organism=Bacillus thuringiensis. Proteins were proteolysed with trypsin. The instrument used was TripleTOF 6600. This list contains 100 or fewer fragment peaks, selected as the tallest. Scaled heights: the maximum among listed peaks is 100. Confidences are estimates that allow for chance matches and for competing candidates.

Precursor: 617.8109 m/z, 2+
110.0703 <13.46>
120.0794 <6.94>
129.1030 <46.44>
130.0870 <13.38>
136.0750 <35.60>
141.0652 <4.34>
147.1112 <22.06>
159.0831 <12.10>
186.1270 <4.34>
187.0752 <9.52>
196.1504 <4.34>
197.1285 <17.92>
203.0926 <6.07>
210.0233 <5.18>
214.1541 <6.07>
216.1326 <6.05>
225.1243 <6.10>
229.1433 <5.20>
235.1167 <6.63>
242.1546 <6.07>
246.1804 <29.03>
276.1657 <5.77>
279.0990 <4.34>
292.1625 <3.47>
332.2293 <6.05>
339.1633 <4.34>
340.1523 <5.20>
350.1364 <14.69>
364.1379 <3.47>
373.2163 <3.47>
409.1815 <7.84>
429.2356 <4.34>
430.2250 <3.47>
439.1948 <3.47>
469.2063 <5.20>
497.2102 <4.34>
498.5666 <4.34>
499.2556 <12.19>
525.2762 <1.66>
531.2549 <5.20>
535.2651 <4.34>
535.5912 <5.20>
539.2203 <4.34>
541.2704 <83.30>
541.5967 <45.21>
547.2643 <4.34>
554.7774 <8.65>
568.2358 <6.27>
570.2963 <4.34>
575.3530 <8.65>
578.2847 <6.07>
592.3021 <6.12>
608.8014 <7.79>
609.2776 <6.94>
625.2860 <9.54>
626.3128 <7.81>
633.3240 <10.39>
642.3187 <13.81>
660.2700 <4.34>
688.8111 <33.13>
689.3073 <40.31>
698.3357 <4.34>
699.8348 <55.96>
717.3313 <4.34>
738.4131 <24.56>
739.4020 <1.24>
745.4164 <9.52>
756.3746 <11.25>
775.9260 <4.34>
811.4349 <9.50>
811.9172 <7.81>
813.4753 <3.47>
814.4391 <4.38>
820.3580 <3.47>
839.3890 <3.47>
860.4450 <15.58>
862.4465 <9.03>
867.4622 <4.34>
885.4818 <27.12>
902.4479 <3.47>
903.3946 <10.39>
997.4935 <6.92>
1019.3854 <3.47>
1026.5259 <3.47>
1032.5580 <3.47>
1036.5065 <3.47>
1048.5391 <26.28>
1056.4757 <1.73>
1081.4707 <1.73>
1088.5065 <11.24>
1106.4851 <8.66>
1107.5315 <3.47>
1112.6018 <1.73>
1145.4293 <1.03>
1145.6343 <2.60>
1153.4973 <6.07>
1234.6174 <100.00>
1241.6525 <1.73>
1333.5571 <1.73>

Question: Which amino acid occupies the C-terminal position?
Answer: Lysine [K].

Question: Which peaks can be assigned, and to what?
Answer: [(120.0794, "Imm-F"), (129.1030, "y1-H2O+"), (130.0870, "y1-NH3+"), (136.0750, "Imm-Y"), (147.1112, "y1+"), (332.2293, "y3+"), (350.1364, "b3+"), (430.2250, "y4-NH3+"), (469.2063, "a4+"), (497.2102, "b4+"), (575.3530, "y5+"), (608.8014, "precursor-H2O++"), (660.2700, "b5+"), (738.4131, "y6+"), (867.4622, "y7-H2O+"), (885.4818, "y7+"), (903.3946, "b7+"), (1048.5391, "y8+"), (1088.5065, "b9+"), (1234.6174, "precursor+")]

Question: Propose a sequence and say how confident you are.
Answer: ADYFYKDGKK - firm

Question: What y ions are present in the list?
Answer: y1, y3, y5, y6, y7 and y8.

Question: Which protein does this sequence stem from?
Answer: Exosporium protein D (CN461_18760, A0ABD6SY55), residues 2 to 11 (other genes whose proteins hold it: 20).

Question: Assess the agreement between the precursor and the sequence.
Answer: Calculated m/z 617.8088 implies an error of +3.4 ppm.

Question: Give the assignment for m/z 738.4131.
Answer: m/z 738.4131, ion y6+, the last 6 residues (YKDGKK), charge 1+.